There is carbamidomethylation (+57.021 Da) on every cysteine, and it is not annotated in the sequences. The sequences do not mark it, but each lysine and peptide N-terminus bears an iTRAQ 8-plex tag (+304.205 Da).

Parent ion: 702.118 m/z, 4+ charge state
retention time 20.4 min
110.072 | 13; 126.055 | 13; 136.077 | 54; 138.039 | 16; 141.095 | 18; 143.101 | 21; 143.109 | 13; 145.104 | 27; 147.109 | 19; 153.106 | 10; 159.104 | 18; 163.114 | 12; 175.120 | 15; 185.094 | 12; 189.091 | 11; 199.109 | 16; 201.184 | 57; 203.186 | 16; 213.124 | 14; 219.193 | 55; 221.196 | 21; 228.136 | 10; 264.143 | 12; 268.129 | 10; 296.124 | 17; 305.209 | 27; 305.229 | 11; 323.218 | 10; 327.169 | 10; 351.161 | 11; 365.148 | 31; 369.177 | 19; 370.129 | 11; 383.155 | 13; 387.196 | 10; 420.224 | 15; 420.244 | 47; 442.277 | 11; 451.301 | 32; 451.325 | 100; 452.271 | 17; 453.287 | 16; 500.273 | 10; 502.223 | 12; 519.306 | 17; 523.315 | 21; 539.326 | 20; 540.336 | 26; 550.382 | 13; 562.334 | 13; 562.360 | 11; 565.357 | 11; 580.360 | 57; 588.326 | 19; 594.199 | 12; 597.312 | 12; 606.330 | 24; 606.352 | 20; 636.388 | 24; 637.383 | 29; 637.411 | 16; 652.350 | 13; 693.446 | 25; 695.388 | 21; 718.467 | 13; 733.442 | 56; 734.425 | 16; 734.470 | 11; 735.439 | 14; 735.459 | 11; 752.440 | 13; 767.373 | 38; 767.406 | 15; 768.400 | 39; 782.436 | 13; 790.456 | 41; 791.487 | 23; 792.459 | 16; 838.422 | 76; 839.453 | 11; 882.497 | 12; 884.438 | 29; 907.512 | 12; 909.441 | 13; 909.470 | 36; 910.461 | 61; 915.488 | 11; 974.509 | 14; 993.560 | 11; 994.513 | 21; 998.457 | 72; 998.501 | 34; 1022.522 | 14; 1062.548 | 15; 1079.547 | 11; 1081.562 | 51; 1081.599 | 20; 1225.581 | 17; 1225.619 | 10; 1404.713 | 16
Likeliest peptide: DVSYDNINPSTTLPTTSDEK (high, 99%)
Modifications: only the fixed ones | Chemical formula: C106[13C]14H193N29[15N]2O45 | Backbone bonds with an ion: 10 of 19 | Neutral mass: 2804.443 Da | Order not fixed by the main ion series: Y4-D5, I7-N8, P9-L13, P14-S17
Identified fragments: 451.325 [y1+] | 580.360 [y2+] | 695.388 [y3+] | 1081.562 [y7+] | 420.244 [b1+] | 519.306 [b2+] | 606.330 [b3+] | 884.438 [b5+] | 998.457 [b6+] | 1225.619 [b8+] | 562.360 [y2-H2O+] | 588.326 [b3-H2O+] | 500.273 [int. PSTTL] | 136.077 [imm. Y]

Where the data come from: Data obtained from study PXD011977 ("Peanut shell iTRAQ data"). The material is from Arachis hypogaea. The sample: run type: fraction series; material: shell; extract: high-pH reversed-phase peptide fraction; itraq channels: mixed treatment conditions. Cleaved with trypsin. Mass spectrometer: TripleTOF 5600.